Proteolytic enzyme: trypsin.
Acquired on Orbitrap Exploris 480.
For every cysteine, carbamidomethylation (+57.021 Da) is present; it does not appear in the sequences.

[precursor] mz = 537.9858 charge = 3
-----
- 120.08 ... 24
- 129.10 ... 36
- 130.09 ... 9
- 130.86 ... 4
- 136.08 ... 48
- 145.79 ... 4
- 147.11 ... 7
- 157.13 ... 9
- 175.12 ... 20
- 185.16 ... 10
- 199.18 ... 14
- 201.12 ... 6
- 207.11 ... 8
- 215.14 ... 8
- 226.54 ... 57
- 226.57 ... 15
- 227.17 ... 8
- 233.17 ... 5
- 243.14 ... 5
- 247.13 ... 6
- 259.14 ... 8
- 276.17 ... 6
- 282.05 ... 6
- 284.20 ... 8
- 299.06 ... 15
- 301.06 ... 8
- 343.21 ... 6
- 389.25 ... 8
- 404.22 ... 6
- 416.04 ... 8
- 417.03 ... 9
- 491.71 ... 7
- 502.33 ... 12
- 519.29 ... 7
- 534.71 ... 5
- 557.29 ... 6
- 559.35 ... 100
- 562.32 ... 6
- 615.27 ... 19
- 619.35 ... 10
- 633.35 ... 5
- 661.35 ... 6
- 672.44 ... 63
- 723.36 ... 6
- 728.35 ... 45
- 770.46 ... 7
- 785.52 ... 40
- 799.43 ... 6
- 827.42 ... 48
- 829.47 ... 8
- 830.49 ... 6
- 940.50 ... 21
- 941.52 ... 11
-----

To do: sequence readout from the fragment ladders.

Precursor: m/z 537.9858; charge: 3+; neutral mass: 1610.936 Da.

We read the y series from the C-terminus, starting from water plus a proton (19.018):
y1 175.12: +156.10 = R
y2 276.17: +101.05 = T
y3 389.25: +113.08 = L/I
y4 502.33: +113.08 = L/I
y5 559.35: +57.02 = G
y6 672.44: +113.09 = L/I
y7 785.52: +113.08 = L/I
From the final y ion to the whole peptide (MH+): 826.42 = residues left unassigned

b ladder as read from the N-terminus, with a proton (1.007) as the base:
b2 243.14: +242.13 = possibly E + L/I, or K + N
b? 615.27: +372.13 = residues left unassigned
b? 728.35: +113.08 = L/I
b? 827.42: +99.07 = V
b? 940.50: +113.08 = L/I

Combined: (242.13 Da)(372.13 Da)LVLLGLLTR. These steps give only the mass of each gap. L stands for leucine or isoleucine, which have the same mass.

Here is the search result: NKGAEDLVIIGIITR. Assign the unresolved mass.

- NK: calculated 242.138, observed 242.13
- GAED: calculated 372.128, observed 372.13
Total: 1610.936 Da calculated, 1610.936 Da from the precursor.

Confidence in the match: almost certain, 99%
Annotated peaks: 175.12 y1 | 199.18 II-CO internal | 215.14 IT internal | 227.17 II internal | 243.14 b2 | 259.14 y2-NH3 | 276.17 y2 | 284.20 IIG internal | 389.25 y3 | 502.33 y4 | 559.35 y5 | 615.27 b6 | 672.44 y6 | 728.35 b7 | 785.52 y7 | 799.43 a8 | 827.42 b8 | 940.50 b9